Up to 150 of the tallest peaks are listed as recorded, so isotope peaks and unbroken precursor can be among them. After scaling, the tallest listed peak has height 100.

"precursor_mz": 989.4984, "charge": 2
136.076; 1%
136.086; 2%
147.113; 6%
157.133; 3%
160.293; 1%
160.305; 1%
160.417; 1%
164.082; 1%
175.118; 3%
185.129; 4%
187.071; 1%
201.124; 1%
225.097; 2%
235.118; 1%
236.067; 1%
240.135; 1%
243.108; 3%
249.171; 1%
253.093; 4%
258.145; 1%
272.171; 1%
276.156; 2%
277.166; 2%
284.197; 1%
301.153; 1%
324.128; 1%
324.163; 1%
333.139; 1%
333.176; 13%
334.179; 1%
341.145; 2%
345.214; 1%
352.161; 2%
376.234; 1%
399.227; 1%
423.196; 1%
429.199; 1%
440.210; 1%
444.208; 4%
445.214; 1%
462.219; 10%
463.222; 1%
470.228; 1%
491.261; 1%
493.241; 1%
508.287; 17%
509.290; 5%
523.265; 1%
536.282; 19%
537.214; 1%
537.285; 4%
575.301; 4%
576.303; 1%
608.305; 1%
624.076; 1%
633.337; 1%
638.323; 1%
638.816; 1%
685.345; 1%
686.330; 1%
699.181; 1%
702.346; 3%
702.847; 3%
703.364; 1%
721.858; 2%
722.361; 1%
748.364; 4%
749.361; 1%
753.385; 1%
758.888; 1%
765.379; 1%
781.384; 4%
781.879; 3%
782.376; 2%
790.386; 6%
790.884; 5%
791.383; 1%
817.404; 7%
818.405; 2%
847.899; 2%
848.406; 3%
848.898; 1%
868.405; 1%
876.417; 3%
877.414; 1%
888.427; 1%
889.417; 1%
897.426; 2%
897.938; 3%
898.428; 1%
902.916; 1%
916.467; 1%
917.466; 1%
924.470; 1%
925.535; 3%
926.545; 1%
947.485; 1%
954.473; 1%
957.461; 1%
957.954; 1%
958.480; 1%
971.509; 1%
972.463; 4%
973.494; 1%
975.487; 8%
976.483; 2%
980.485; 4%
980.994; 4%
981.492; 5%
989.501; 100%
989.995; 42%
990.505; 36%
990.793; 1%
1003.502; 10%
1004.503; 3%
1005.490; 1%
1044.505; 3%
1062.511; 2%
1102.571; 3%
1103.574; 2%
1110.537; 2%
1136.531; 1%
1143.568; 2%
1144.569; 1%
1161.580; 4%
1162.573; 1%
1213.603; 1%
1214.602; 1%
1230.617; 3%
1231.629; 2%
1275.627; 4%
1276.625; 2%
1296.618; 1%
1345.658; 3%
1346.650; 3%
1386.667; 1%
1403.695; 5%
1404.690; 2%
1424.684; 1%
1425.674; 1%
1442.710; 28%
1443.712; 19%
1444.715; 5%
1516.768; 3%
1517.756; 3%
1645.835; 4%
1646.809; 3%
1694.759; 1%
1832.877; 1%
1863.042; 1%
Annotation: 147.113 [y1], 157.133 [a2], 185.129 [b2], 187.071 [internal EG], 225.097 [internal DH-CO], 235.118 [internal HP], 243.108 [internal NQ], 253.093 [internal DH], 258.145 [y2-H2O], 276.156 [y2], 284.197 [b3], 333.176 [y3], 334.179 [y3 isotope], 341.145 [internal PDQ], 352.161 [internal VDH], 399.227 [b4], 429.199 [internal IEGE], 440.210 [internal PDQV], 444.208 [y4-H2O], 445.214 [y4-H2O isotope], 462.219 [y4], 463.222 [y4 isotope], 493.241 [y9-H2O^2], 508.287 [a5], 509.290 [a5 isotope], 536.282 [b5], 537.285 [b5 isotope], 575.301 [y5], 576.303 [y5 isotope], 633.337 [b6], 638.323 [b12^2], 685.345 [y6-H2O], 686.330 [y6-NH3], 702.346 [b13^2], 702.847 [b13^2 isotope], 703.364 [y6], 721.858 [y13^2], 722.361 [y13^2 isotope], 748.364 [b7], 749.361 [b7 isotope], 758.888 [b14^2], 781.384 [y14-H2O^2], 781.879 [y14-H2O^2 isotope], 782.376 [y14-H2O^2 2nd isotope], 790.386 [y14^2], 790.884 [y14^2 isotope], 791.383 [y14^2 2nd isotope], 817.404 [y7], 818.405 [y7 isotope], 847.899 [y15^2], 848.406 [y15^2 isotope], 876.417 [b8], 877.414 [b8 isotope], 888.427 [y16-H2O^2], 897.426 [y16^2], 916.467 [y8], 917.466 [y8 isotope], 957.461 [b9-H2O], 975.487 [b9], 976.483 [b9 isotope], 980.485 [precursor-H2O^2], 980.994 [precursor-H2O^2 isotope], 981.492 [precursor-H2O^2 2nd isotope], 989.501 [precursor^2], 989.995 [precursor^2 isotope], 1003.502 [y9], 1004.503 [y9 isotope], 1044.505 [b10-H2O], 1062.511 [b10], 1102.571 [y10], 1103.574 [y10 isotope], 1143.568 [b11-H2O], 1144.569 [b11-H2O isotope], 1161.580 [b11], 1213.603 [y11-NH3], 1214.602 [y11-NH3 isotope], 1230.617 [y11], 1231.629 [y11 isotope], 1275.627 [b12], 1276.625 [b12 isotope], 1345.658 [y12], 1346.650 [y12 isotope], 1386.667 [b13-NH3], 1403.695 [b13], 1404.690 [b13 isotope], 1424.684 [y13-H2O], 1442.710 [y13], 1443.712 [y13 isotope], 1444.715 [y13 2nd isotope], 1516.768 [b14], 1645.835 [b15]
Hits:
- ALVDHPDQVSVNQIEGEK: 99%
Formula: C84H136N24O31
Calculated monoisotopic mass: 1976.9803 Da
Measured neutral mass: 1976.982 Da
Stretches of unproven order: A1-L2

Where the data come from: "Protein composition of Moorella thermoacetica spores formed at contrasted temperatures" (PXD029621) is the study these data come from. The biological material was derived from Moorella thermoacetica ATCC 39073. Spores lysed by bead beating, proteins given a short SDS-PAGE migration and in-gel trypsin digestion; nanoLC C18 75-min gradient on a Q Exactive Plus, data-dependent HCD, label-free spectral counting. The sample: strain: ATCC 39073; material: spores; treatment: sporulation at 55 °C; medium: meat liver agar; extract: total spore protein extract. Protease for the digest: trypsin. These are HCD spectra acquired on Exactive Plus.